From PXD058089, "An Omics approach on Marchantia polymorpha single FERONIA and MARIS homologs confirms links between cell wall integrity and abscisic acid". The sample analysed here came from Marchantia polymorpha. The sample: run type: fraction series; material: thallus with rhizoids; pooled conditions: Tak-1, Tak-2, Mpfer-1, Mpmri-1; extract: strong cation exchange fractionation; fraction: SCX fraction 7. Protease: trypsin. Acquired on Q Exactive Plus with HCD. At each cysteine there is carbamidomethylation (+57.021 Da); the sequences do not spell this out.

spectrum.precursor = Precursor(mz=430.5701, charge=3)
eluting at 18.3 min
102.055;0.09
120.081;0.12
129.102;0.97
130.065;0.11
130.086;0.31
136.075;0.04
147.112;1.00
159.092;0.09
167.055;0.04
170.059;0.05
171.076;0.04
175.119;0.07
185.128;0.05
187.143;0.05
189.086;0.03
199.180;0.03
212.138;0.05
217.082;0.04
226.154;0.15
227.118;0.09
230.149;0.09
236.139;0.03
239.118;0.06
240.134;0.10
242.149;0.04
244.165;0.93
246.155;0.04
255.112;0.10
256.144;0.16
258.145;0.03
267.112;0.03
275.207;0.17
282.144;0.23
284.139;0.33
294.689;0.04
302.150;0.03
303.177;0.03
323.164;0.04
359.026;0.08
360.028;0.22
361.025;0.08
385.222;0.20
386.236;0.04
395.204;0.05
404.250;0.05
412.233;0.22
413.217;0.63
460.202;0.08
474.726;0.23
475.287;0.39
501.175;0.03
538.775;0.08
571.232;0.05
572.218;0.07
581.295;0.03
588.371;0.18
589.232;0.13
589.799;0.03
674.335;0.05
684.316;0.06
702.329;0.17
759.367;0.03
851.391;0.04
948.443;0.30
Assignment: KSEDELIAEKK
Confidence: secure, 98%
Alternatives: nothing close
PTMs: none
Elemental formula: C55H96N14O21
Intensity explained: 39%
Backbone bonds with an ion: 6 of 10
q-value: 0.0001
Protein: malate dehydrogenase (NADP(+)) (MARPO_0031s0108, A0A2R6X7Q8)
Residues: 643-653
Precursor neutral mass: 1288.688 Da
Residues the ladder does not order: K1-D4, E5-L6
Peak labels: {"y1": 147.112, "y2": 275.207, "y3": 404.250, "y4": 475.287, "y5": 588.371, "y5++": 294.689, "b4": 460.202, "b6": 702.329, "y1-H2O": 129.102, "y1-NH3": 130.086, "y3-H2O": 386.236, "b5-H2O": 571.232, "b5-NH3": 572.218, "b6-H2O": 684.316, "a6": 674.335, "immonium E": 102.055}